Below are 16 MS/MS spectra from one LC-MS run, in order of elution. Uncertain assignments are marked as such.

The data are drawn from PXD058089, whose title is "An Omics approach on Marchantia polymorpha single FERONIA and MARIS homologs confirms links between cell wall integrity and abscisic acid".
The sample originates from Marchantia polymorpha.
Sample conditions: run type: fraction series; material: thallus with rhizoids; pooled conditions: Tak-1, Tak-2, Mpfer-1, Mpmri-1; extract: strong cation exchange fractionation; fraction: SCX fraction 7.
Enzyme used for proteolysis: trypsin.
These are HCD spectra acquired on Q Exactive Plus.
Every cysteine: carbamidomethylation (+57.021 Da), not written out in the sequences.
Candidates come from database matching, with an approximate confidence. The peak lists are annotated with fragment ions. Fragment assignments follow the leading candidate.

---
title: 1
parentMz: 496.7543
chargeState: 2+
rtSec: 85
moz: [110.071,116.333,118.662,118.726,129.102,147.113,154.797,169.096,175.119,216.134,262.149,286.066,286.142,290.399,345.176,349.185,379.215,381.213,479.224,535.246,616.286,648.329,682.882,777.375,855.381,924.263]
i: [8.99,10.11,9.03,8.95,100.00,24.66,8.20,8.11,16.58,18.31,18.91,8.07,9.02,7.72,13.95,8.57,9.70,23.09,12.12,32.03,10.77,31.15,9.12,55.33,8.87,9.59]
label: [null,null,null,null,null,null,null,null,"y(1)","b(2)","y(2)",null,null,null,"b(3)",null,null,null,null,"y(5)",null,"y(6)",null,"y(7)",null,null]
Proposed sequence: SKEIGSESR [good]
Calculated monoisotopic mass: 991.4934 Da
Error: +0.6 ppm
Matched intensity: 39%
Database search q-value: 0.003

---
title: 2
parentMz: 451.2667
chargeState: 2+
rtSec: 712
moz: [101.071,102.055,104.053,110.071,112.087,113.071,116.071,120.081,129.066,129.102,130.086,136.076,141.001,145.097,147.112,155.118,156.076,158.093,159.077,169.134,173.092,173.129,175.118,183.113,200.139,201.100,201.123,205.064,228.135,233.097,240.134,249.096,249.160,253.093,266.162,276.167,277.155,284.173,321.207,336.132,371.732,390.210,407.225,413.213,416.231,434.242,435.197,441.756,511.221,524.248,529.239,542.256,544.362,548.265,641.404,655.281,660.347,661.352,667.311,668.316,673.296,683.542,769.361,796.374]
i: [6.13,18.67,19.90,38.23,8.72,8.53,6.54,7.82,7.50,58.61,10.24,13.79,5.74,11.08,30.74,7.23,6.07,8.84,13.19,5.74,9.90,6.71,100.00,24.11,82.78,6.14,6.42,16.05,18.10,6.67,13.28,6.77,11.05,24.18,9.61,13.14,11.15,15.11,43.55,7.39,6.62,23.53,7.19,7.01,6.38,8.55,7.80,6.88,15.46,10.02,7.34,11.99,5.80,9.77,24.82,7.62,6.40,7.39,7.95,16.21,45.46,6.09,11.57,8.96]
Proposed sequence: unknown

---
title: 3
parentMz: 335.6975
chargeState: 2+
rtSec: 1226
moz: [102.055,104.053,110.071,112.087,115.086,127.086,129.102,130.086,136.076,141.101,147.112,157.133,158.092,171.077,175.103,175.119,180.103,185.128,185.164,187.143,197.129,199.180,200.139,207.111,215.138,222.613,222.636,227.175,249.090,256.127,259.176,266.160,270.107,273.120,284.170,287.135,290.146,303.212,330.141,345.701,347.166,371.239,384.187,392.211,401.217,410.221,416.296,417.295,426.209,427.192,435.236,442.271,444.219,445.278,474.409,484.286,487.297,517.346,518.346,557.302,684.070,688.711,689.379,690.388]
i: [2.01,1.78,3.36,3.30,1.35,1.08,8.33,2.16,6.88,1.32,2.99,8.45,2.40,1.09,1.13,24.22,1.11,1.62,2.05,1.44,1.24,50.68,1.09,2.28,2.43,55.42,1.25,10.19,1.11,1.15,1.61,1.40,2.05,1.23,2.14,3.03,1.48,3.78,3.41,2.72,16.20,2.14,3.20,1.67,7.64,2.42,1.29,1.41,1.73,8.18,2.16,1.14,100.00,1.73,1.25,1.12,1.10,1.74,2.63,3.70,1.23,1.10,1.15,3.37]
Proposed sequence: no reliable match

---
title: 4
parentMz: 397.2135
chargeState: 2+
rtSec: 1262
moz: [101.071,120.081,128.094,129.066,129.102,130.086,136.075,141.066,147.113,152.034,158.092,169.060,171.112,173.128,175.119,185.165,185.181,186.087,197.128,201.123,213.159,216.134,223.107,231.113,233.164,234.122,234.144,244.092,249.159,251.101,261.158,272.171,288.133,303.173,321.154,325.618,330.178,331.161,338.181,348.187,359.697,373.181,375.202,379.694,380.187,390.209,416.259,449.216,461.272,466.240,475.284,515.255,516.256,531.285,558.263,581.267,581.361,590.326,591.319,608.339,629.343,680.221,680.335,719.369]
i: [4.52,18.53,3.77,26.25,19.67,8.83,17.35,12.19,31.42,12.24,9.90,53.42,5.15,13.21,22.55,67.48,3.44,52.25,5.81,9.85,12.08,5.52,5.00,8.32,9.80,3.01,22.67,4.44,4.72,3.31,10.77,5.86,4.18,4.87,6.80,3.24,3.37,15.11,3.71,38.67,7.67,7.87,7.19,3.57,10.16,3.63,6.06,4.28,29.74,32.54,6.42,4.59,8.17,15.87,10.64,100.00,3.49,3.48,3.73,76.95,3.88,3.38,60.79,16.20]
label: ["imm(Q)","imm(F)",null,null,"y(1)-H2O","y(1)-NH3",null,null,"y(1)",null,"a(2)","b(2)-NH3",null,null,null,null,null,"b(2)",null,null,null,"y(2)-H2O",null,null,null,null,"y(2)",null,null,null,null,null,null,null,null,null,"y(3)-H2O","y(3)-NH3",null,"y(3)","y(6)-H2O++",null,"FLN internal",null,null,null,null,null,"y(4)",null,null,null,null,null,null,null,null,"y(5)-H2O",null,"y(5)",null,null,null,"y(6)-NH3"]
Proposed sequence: GQFLNSK [good]
Calculated monoisotopic mass: 792.4130 Da
Error: -0.7 ppm
Matched intensity: 42%
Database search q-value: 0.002
From protein: Starch synthase, chloroplastic/amyloplastic (AXG93_1864s1130, A0A176WRS2)

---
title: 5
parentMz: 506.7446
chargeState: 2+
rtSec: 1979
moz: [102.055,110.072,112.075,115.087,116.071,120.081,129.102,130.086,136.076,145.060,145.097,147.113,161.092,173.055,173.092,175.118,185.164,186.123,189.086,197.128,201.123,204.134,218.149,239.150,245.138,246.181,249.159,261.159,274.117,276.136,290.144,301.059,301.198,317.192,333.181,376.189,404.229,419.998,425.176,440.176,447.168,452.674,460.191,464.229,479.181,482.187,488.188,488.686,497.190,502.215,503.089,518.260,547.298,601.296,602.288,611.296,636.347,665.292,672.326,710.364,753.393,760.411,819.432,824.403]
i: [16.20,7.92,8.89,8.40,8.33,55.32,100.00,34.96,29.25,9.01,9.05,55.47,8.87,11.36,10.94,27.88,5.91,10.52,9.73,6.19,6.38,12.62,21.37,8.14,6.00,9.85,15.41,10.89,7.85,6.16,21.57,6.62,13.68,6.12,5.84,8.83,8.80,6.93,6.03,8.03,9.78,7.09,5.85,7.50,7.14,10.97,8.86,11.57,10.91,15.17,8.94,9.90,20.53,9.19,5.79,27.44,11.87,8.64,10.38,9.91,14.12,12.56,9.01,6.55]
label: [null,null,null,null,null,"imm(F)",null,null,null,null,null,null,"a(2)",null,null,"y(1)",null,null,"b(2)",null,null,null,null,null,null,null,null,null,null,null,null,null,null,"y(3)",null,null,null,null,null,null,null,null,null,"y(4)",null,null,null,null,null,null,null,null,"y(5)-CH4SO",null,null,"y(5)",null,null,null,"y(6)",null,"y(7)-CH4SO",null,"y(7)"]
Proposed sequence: TSNVFM(+15.99)AAR [fair]

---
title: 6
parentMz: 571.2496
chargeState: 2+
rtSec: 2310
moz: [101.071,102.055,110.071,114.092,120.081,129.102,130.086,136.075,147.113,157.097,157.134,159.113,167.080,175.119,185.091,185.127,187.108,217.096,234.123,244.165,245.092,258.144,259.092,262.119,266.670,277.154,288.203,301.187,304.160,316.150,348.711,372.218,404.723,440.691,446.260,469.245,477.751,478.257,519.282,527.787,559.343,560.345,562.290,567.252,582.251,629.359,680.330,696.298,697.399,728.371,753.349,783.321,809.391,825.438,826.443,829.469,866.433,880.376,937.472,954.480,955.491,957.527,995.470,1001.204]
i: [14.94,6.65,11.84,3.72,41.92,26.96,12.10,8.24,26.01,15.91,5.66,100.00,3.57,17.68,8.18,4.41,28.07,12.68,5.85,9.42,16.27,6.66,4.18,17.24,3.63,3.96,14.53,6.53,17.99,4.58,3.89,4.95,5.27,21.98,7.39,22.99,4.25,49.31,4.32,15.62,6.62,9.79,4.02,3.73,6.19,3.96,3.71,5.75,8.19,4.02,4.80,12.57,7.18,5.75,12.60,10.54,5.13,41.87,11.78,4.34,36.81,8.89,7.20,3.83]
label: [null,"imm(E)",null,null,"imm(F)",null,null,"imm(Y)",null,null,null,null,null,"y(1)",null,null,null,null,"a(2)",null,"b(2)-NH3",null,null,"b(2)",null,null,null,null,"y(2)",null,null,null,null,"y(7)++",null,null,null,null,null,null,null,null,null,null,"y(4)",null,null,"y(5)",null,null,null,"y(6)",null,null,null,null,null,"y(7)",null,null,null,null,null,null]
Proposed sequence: FNPSNYDER [good]
Calculated monoisotopic mass: 1140.4836 Da
Error: +0.9 ppm
Matched intensity: 27%
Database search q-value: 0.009
Looks chimeric with: SVEEHLGLEK (2+), giving y(1) 147.113, b(2) 187.108, b(3) 316.150, y(4) 446.260, y(5) 559.343, y(8) 954.480

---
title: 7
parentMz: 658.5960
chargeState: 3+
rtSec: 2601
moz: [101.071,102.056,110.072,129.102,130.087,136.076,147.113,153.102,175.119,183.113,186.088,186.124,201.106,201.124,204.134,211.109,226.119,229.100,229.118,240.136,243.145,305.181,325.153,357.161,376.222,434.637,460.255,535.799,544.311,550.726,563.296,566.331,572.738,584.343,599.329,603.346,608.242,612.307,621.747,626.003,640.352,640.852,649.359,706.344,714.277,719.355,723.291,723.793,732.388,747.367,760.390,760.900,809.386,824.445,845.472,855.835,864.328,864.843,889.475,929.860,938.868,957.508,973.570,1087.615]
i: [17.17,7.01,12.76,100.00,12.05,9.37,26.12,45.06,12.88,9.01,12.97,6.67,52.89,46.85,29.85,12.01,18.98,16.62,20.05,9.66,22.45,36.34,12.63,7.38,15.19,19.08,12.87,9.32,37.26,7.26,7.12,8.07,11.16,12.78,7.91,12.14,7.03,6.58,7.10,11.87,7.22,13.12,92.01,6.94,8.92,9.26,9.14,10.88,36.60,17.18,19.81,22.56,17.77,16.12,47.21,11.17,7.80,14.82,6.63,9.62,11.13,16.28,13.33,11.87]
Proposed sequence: no reliable match

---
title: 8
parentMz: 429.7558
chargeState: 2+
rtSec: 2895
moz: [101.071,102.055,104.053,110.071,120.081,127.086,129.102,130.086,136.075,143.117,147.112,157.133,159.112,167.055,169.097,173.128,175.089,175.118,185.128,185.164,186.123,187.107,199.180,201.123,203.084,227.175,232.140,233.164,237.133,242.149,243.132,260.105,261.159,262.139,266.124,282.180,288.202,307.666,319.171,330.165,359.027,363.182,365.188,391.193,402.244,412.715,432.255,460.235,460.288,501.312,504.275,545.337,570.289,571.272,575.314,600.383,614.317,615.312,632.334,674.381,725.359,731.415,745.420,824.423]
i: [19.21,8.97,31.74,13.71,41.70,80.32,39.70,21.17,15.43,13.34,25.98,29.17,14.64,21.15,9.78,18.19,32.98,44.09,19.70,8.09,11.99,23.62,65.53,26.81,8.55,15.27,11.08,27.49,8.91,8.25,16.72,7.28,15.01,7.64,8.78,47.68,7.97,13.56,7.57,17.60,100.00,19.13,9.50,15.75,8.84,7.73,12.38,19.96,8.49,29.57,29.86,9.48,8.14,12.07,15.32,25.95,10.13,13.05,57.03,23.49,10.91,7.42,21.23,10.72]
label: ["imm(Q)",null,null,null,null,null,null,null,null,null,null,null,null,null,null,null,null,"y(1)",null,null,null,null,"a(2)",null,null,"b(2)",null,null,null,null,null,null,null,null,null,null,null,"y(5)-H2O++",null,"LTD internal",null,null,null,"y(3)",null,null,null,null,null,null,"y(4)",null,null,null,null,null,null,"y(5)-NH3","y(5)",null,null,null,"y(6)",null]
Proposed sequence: LLQLTDR [good]
Calculated monoisotopic mass: 857.4971 Da
Error: -0.0 ppm
Matched intensity: 23%
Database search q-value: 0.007

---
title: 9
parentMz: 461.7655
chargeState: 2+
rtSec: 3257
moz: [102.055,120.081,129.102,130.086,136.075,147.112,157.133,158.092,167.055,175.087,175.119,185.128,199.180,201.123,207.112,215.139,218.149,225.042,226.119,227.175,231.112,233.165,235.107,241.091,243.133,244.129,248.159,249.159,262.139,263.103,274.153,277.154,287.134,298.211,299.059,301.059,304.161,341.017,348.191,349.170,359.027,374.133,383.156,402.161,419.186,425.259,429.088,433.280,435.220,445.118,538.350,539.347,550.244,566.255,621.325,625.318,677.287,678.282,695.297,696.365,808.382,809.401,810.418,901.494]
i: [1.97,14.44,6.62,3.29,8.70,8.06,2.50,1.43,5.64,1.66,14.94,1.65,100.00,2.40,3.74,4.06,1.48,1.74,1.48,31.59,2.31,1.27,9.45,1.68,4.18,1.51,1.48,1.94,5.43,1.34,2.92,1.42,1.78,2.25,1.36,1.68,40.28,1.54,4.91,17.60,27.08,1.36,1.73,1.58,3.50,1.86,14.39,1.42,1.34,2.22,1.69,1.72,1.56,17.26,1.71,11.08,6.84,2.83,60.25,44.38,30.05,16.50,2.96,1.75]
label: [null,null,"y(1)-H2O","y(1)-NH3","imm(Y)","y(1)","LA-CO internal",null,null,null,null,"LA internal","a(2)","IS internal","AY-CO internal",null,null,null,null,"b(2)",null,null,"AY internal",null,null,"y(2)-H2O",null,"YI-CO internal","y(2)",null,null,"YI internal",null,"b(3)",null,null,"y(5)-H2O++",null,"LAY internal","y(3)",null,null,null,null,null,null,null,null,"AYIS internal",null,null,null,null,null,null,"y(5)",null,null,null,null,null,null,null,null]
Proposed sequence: LLAYISDK [fair]
Looks chimeric with: ILEFDER (2+), giving y(1) 175.119, y(3) 419.186, y(4) 566.255, y(5) 695.297, y(6) 808.382

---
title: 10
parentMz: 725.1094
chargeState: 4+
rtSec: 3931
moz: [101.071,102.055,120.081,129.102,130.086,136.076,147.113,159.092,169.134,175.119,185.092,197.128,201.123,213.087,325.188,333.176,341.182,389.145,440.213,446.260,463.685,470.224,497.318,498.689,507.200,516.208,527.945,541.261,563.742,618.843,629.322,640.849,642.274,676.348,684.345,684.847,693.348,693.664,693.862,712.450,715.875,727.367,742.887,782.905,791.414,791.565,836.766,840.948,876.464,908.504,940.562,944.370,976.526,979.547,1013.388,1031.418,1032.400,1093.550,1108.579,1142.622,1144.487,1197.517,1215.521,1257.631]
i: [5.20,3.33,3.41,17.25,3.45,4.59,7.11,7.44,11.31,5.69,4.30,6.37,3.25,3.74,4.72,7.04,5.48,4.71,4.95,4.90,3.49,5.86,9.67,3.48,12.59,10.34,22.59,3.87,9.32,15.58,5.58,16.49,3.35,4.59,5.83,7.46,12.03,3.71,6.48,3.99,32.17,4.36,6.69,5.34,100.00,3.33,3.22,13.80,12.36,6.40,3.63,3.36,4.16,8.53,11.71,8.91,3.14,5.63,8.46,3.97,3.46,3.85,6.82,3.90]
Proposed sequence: not identified

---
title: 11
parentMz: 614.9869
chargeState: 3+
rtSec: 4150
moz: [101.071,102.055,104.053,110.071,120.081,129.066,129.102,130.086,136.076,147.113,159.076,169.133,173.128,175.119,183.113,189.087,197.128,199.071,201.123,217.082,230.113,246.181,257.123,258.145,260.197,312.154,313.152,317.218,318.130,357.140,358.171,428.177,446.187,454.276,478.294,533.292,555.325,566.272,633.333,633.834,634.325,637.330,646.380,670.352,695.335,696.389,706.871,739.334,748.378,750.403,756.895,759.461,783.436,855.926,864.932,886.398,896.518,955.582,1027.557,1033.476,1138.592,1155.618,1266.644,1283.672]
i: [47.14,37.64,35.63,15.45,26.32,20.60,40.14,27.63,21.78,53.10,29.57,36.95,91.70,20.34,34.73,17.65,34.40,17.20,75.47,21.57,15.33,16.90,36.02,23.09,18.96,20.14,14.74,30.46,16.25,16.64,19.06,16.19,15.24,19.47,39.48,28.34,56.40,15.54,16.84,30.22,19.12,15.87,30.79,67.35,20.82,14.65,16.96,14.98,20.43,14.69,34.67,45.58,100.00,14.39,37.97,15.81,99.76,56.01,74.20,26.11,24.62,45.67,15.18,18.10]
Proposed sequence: no confident match

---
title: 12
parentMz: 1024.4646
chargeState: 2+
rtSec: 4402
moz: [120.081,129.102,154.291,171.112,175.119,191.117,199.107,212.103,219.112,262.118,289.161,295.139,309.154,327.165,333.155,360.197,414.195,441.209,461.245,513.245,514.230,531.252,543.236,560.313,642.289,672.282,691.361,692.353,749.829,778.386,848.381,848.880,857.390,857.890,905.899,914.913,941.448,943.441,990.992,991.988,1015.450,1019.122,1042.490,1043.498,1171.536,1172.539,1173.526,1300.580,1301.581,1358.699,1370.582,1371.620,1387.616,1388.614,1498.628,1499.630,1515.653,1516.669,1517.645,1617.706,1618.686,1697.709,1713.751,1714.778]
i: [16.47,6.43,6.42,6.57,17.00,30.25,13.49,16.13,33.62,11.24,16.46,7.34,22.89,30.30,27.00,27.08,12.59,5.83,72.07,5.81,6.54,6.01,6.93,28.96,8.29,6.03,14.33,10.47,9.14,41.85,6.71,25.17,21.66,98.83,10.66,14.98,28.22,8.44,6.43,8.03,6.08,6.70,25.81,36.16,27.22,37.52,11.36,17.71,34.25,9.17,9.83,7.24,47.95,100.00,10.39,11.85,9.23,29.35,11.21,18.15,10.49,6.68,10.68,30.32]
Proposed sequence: not identified
Several fragments fit a peptide of similar m/z: AFNPTQSEETYSMVTANR (2+), giving y(1) 175.119, b(2) 219.112, y(2) 289.161, b(3) 333.155, y(3) 360.197, y(4) 461.245, y(5) 560.313, y(7) 778.386, y(8) 941.448, y(10) 1171.536, y(11) 1300.580, y(12) 1387.616

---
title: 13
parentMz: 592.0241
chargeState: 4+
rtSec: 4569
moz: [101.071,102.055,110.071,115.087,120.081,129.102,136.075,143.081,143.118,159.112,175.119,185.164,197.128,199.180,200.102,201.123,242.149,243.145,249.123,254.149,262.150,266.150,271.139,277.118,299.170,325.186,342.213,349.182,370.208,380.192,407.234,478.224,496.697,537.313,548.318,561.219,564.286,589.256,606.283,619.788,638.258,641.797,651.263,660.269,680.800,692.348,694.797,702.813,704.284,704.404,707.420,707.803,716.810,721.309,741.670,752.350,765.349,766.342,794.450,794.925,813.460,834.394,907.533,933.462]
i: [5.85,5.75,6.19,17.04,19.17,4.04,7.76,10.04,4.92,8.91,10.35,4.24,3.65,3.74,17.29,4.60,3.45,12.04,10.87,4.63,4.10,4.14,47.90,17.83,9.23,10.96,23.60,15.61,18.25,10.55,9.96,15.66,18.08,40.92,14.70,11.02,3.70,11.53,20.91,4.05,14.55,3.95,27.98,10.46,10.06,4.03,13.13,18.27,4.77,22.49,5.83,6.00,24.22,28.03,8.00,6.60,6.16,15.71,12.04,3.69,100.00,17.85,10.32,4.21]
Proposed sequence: unknown

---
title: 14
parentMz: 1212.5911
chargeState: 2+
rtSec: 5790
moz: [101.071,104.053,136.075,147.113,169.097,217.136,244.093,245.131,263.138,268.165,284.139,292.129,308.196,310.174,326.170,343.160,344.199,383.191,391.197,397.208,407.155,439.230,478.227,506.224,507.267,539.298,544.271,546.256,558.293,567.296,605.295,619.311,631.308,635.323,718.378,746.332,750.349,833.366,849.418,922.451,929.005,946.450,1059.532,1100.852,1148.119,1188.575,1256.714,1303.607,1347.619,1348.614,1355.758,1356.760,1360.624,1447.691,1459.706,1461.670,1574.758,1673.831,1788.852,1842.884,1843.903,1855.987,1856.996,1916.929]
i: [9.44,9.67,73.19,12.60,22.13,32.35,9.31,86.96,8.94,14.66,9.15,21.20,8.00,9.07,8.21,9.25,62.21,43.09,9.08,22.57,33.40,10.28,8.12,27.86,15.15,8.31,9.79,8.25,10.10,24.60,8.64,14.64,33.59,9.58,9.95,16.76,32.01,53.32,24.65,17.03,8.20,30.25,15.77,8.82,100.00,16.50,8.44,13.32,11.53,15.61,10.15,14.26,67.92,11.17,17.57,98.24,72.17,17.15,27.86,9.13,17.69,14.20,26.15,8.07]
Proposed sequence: unidentified

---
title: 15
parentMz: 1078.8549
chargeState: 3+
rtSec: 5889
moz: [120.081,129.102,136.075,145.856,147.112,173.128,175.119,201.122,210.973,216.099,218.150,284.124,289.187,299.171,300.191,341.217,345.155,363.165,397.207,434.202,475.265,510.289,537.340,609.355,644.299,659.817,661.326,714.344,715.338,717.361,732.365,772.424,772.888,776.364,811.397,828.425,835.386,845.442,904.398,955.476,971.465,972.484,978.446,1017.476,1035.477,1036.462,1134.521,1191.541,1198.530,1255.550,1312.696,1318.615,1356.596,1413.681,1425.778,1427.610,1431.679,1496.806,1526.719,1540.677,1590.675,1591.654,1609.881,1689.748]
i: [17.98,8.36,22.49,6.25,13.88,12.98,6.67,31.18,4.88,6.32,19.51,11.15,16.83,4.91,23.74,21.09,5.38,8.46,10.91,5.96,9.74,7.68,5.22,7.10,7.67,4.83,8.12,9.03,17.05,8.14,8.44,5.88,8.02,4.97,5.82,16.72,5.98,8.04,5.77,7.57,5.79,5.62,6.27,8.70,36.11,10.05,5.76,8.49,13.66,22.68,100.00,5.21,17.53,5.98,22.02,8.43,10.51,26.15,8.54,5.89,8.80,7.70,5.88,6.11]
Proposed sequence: unidentified
Several fragments fit a peptide of similar m/z: NTFANLALPLFSMAEPVPPK (2+), giving y(1) 147.112, b(2) 216.099, y(3) 341.217, b(3) 363.165, b(4) 434.202, y(5) 537.340, b(6) 661.326, b(7) 732.365, y(12) 1312.696, y(13) 1425.778

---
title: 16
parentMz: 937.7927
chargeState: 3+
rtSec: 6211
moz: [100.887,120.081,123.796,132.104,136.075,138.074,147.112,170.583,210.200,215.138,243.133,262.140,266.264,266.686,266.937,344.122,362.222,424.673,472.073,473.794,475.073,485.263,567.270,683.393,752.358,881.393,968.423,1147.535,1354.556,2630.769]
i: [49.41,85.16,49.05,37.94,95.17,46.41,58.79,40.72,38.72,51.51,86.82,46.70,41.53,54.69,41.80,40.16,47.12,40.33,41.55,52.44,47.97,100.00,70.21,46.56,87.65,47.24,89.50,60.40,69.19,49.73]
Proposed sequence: unknown